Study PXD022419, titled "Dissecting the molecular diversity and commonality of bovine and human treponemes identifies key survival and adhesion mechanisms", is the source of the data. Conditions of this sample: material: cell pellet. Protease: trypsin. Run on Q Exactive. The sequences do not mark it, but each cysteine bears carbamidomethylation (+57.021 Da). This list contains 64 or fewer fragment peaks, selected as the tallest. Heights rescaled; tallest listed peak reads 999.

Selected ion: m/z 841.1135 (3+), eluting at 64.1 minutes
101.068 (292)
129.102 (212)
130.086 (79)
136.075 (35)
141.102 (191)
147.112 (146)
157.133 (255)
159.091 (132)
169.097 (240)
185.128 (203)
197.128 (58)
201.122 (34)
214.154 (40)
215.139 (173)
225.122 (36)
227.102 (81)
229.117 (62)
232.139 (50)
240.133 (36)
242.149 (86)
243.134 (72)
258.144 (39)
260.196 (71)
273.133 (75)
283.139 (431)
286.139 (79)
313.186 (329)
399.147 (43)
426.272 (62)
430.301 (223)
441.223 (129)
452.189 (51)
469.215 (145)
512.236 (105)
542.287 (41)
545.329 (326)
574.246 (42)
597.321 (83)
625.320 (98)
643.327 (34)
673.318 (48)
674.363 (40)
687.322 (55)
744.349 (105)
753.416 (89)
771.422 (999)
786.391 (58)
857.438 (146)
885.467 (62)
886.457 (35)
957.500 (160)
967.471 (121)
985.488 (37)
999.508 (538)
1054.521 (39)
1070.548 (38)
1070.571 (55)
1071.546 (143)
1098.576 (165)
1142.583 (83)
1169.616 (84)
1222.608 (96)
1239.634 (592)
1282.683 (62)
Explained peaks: y1+ +K 147.112, y2+ +I 260.196, y4+ +GL 430.301, y5+ +N(deam) 545.329, y7+ +PE 771.422, y8+ +W 957.500, y9+ +N 1071.546, y10+ +A 1142.583, y11+ +P 1239.634, b2+ +AL 185.128, b3+ +Q 313.186, b4+ +I 426.272, b8+ 885.467, b9+ +N 999.508, b10+ +V 1098.576, b11+ +A 1169.616, y1-H2O+ 129.102, y1-NH3+ 130.086, y7-H2O+ 753.416, y9-NH3+ 1054.521, y11-NH3+ 1222.608, a2+ 157.133, int. PA-CO 141.102, int. PA 169.097, int. IS 201.122, int. LQ-CO 214.154, int. PE 227.102, int. KE-H2O 240.133, int. LQ 242.149, int. KE 258.144, int. PAN 283.139, int. N(deam)GL 286.139, int. PEN(deam)G 399.147, int. PANW 469.215, int. PEN(deam)GL 512.236, int. PEN(deam)GLI 625.320, imm(W) 159.091
Match: ALQISDKENVALPANWPEN(deam)GLIK
Posterior probability: 99%
Modified residues: deamidation on N19; Monoisotopic mass: 2520.3224 Da; Protein: Peroxiredoxin (HMPREF9195_00992, A0AA87NME5); Residues: 159-181; Order not shown by the fragments: A1-L2, S5-E8, P17-E18, G20-L21